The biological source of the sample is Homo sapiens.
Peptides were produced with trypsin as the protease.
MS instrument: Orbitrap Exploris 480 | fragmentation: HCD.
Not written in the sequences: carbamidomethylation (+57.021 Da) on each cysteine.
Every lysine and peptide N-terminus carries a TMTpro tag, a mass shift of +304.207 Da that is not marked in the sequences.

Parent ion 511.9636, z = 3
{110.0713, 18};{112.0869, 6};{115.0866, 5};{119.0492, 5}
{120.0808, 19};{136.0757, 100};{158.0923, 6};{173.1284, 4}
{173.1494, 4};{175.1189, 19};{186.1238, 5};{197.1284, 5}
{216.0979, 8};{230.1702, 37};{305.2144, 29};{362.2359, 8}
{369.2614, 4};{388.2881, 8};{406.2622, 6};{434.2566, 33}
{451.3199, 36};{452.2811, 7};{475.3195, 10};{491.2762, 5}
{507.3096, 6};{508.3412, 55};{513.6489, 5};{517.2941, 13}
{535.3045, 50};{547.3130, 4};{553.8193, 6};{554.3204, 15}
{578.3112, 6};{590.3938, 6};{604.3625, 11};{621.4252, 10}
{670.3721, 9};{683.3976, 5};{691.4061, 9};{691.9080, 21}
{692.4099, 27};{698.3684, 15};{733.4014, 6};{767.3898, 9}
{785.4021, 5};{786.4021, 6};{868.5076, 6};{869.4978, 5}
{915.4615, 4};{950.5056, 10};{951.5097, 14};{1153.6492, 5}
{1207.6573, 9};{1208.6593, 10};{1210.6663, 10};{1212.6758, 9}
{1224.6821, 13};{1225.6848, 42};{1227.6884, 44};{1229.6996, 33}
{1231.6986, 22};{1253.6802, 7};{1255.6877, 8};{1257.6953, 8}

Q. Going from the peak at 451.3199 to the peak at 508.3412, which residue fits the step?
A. The two peaks differ by 57.0213; this matches glycine (G), residue mass 57.0215.

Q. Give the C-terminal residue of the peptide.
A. The residue is lysine (K).

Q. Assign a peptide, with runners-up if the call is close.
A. ETYSQLGK
Probability: 0.99

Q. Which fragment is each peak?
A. imm Y = 136.0757, y(2) = 508.3412, b(2) = 535.3045, y(1) = 451.3199, b(1) = 434.2566, whole tag = 305.2144, b(3) = 698.3684, b(2)-H2O = 517.2941, y(3) = 621.4252, a(3) = 670.3721, b(4)-H2O = 767.3898, a(1) = 406.2622, a(2) = 507.3096, b(4) = 785.4021

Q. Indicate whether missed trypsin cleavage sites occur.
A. Zero.

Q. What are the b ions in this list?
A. b1, b2, b3 and b4.

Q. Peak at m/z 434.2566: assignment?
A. For m/z 434.2566, the assignment is b(1): the first residue (E), charge 1+.